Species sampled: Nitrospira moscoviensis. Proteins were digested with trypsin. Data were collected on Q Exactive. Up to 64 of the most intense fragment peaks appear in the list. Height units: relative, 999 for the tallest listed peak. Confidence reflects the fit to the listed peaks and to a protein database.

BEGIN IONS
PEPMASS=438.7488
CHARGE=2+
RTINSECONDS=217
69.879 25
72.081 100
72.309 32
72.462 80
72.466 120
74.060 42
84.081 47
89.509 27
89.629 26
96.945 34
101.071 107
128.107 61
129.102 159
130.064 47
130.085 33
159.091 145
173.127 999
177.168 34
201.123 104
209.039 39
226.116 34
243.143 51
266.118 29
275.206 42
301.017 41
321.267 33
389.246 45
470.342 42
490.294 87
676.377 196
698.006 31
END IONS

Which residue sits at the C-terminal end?
That is lysine (K).

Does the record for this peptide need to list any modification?
No reportable modification.

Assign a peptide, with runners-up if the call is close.
TVWTNKK
Estimated probability: 99%
Alternatives: none in contention

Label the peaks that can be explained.
72.081 -> immonium V; 74.060 -> a1; 84.081 -> immonium K-17; 129.102 -> y1-18; 130.085 -> y1-17; 159.091 -> immonium W; 173.127 -> a2; 201.123 -> b2; 243.143 -> int(NK); 275.206 -> y2; 389.246 -> y3; 490.294 -> y4; 676.377 -> y5